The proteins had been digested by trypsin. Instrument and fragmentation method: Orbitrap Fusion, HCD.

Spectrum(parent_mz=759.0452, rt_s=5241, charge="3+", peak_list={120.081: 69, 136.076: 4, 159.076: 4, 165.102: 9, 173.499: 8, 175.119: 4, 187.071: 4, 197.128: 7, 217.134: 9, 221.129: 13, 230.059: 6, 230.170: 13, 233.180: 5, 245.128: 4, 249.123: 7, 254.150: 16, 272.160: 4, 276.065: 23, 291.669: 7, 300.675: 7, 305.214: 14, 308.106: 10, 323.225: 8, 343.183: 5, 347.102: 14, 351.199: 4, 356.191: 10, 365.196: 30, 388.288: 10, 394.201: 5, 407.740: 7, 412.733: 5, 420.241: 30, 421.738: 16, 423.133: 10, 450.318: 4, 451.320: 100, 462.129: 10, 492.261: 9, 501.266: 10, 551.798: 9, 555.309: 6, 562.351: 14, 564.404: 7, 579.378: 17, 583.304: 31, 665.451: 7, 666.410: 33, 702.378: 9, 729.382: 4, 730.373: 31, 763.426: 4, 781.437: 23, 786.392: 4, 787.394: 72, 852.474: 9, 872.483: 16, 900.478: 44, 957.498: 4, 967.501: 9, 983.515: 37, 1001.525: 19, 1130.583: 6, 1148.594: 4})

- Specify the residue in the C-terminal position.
  K, that is, lysine.

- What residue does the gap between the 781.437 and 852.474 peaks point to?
  Here the gap is 71.037, a match for alanine (A) with its residue mass of 71.037.

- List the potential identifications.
  [TMTpro]-DYFGLTFC[Carbamidomethyl]DADSQK[TMTpro]
Est. probability: 99%

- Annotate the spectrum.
  y1: 451.320
y2: 579.378
y3: 666.410
y4: 781.437
y5: 852.474
y6: 967.501
b1: 420.241
b2: 583.304
b3: 730.373
b4: 787.394
b5: 900.478
b6: 1001.525
b7: 1148.594
y2-NH3: 562.351
y4-H2O: 763.426
b6-H2O: 983.515
b7-H2O: 1130.583
a2: 555.309
a3: 702.378
a5: 872.483
int. DA-CO: 159.076
int. DA: 187.071
int. TF-CO: 221.129
int. TF: 249.123
int. GLT-H2O: 254.150
int. GLT: 272.160
int. C[Carbamidomethyl]D: 276.065
int. FC[Carbamidomethyl]: 308.106
int. C[Carbamidomethyl]DA: 347.102
int. FC[Carbamidomethyl]D: 423.133
int. C[Carbamidomethyl]DAD: 462.129
imm F: 120.081
imm Y: 136.076
intact tag: 305.214